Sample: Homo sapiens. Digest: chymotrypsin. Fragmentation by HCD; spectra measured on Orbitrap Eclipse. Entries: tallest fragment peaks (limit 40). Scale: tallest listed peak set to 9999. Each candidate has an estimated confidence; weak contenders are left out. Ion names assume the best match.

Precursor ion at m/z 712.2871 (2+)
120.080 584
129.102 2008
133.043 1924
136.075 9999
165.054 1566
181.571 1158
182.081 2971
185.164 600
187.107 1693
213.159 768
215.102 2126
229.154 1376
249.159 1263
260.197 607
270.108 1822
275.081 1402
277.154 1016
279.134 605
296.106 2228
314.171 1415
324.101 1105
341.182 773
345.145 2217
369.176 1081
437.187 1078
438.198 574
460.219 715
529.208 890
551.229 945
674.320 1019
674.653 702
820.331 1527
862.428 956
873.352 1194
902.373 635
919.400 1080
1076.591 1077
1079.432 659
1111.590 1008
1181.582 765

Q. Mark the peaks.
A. 182.081 y1, 345.145 y2, 873.352 y7, 277.154 b2, 437.187 b3, 551.229 b4, 820.331 b7, 919.400 b8, 1079.432 b9, 902.373 b8-NH3, 249.159 a2, 187.107 int DV-CO, 215.102 int DV, 270.108 int PGD, 275.081 int C(cam)N, 296.106 int YC(cam)-CO, 324.101 int YC(cam), 369.176 int PGDV, 529.208 int PGDVC(cam), 133.043 C(cam) immonium, 136.075 Y immonium

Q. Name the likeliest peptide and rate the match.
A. LYC(cam)NPGDVC(cam)YY
How sure: 99%

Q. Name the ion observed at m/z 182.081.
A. Identity of m/z 182.081: y1 - the last residue (Y), charge 1+.